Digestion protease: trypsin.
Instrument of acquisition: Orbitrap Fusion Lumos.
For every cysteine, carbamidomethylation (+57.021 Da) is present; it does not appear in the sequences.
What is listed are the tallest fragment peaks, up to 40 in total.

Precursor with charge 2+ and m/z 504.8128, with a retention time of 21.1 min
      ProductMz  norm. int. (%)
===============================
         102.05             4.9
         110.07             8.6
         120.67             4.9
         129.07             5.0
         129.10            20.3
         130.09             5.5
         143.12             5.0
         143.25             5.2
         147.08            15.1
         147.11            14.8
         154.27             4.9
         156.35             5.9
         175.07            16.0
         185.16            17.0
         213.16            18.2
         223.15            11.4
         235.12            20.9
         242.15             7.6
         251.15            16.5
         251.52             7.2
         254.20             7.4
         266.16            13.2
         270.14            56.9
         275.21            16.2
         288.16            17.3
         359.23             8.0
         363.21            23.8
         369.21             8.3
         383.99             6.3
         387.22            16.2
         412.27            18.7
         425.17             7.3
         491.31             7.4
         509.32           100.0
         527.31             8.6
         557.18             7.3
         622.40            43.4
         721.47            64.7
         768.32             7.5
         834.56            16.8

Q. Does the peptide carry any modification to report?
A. Nope.

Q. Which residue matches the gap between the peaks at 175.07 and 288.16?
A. Peak-to-peak difference 113.09; matches leucine or isoleucine (L/I), residue mass 113.08.

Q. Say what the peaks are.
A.
m/z 509.32: y4
m/z 721.47: y6
m/z 270.14: b3-H2O
m/z 622.40: y5
m/z 363.21: int(PHK)
m/z 235.12: int(PH)
m/z 129.10: y1-H2O
m/z 412.27: y3
m/z 213.16: int(IV)
m/z 288.16: b3
m/z 185.16: int(IV-CO)
m/z 834.56: y7
m/z 275.21: y2
m/z 387.22: b4
m/z 175.07: b2
m/z 147.08: a2
m/z 147.11: y1
m/z 266.16: int(HK)
m/z 110.07: imm H
m/z 369.21: b4-H2O
m/z 359.23: a4
m/z 491.31: y4-H2O
m/z 130.09: y1-NH3

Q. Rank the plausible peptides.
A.
1. SSIVIPHKK (99%)

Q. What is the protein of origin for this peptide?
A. Cytochrome C oxidase Cbb3 (Fjoh_2540, A5FGU4), residues 113 to 121.